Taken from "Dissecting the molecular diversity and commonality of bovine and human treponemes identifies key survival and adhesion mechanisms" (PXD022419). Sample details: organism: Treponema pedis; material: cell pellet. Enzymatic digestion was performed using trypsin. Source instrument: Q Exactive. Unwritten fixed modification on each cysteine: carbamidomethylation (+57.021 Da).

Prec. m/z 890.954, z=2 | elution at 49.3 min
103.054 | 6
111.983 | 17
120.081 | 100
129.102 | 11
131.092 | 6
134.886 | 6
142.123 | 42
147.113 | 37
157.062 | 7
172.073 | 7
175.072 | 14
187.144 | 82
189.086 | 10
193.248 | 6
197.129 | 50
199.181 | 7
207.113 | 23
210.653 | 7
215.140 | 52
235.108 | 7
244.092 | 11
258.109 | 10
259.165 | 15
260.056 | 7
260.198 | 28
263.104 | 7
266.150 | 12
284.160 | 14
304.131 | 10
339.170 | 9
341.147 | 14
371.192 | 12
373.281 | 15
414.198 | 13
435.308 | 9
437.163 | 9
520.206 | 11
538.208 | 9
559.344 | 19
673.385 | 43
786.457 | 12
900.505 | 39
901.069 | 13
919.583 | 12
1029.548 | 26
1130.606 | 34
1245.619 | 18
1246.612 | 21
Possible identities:
* ITSSFDTENLNGELIK (high, 99%)
Modifications: none
Elemental formula: C77H125N19O29
Backbone bonds with an ion: 11 of 15
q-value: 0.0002
Peak assignments: 120.08 [imm(F)], 129.10 [y1-H2O], 147.11 [y1], 157.06 [int SS-H2O], 172.07 [int NG], 175.07 [int SS], 187.14 [a2], 189.09 [int TS], 197.13 [b2-H2O], 207.11 [int SF-CO], 215.14 [b2], 235.11 [int SF], 244.09 [int EN], 260.20 [y2], 263.10 [int FD], 284.16 [b3-H2O], 371.19 [b4-H2O], 373.28 [y3], 414.20 [int LNGE], 437.16 [int SSFD], 559.34 [y5], 673.39 [y6], 786.46 [y7], 900.51 [y8], 1029.55 [y9], 1130.61 [y10], 1245.62 [y11], 1246.61 [y11 13C]